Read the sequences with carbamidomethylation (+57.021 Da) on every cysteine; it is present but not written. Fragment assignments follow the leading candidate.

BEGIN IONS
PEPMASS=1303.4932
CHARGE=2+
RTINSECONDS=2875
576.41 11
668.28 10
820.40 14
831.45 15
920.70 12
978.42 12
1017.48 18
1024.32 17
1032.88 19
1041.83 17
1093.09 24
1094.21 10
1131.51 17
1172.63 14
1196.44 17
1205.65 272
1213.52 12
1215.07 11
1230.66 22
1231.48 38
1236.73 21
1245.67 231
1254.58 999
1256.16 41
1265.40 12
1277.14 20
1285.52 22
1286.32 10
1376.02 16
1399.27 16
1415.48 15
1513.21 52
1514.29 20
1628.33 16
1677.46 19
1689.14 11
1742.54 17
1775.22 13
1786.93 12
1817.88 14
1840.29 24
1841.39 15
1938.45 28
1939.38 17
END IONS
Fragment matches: 1093.09 -> b8+, 1094.21 -> b8+ isotope, 1231.48 -> y10+, 1254.58 -> p-H3PO4++, 1277.14 -> b10-H3PO4+, 1415.48 -> y12-H3PO4+, 1513.21 -> y12+, 1677.46 -> y14-H3PO4+, 1840.29 -> y15-H3PO4+, 1841.39 -> y15-H3PO4+ isotope, 1938.45 -> y15+, 1939.38 -> y15+ isotope
Candidates, best first:
  FYDEIYFDS(ph)DS(ph)EDEDKTVTK, probable, 95%
PTMs: phosphorylation on S9 and phosphorylation on S11; Formula: C108H154N22O49P2; Error: +0.3 ppm; Intensity explained: 56%; Backbone bonds with an ion: 3 of 19; Protein: E2F-associated phosphoprotein (Eapp, Q5BU09); Residues: 101-120

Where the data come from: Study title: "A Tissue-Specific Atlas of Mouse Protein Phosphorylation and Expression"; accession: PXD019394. The sample was obtained from Mus musculus. Digestion was done with trypsin. Measured on LTQ Orbitrap (CID). Fragment m/z values are accurate only to about 0.5.